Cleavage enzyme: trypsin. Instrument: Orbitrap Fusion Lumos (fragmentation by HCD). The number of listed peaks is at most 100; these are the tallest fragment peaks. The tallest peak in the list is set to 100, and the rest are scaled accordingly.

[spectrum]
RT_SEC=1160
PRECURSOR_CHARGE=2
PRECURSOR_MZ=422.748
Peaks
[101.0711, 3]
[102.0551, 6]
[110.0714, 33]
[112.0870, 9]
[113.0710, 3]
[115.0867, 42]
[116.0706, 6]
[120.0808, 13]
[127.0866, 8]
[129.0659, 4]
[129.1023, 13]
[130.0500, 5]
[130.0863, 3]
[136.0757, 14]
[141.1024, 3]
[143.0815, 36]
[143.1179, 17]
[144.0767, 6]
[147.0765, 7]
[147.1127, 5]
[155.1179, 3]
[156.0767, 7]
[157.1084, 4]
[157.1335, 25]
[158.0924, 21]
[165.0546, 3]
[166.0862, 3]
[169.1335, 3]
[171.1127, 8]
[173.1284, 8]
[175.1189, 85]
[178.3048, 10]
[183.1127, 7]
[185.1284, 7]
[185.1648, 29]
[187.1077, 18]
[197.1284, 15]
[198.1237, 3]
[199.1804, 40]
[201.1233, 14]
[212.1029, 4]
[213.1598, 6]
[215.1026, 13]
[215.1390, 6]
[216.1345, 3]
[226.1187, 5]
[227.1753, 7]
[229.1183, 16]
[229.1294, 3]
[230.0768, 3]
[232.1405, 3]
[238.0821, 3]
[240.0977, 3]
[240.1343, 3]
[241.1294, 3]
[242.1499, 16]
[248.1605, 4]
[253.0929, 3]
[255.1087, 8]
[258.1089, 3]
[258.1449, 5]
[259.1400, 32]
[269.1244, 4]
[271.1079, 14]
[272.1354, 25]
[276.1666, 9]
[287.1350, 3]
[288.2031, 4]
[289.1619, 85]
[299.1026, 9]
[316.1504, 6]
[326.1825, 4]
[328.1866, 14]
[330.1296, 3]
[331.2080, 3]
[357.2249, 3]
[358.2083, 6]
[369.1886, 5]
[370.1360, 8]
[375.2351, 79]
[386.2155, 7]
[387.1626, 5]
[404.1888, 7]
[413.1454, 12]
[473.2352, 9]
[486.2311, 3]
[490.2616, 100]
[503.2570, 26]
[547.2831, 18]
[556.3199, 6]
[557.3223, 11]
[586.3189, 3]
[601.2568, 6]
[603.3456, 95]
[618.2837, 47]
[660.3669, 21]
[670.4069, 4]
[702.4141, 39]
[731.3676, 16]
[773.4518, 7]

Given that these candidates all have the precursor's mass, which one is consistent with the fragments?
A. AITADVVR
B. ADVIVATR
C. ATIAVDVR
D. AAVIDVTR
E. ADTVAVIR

Answer: D (AAVIDVTR).

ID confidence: 0.99
Marked peaks: immonium R-NH3 = 112.0870; a2 = 115.0867; b2 = 143.0815; int. AV-CO = 143.1179; y1-H2O = 157.1084; y1-NH3 = 158.0924; int. AV = 171.1127; int. VT-CO = 173.1284; y1 = 175.1189; int. VT-H2O = 183.1127; int. VI-CO = 185.1648; int. DV-CO = 187.1077; int. VT = 201.1233; int. VI = 213.1598; int. DV = 215.1026; int. ID = 229.1183; b3 = 242.1499; y2-NH3 = 259.1400; y2 = 276.1666; int. DVT = 316.1504; int. VID = 328.1866; y3-H2O = 357.2249; y3-NH3 = 358.2083; y3 = 375.2351; y4-NH3 = 473.2352; y4 = 490.2616; y5-NH3 = 586.3189; y5 = 603.3456; y6 = 702.4141; y7 = 773.4518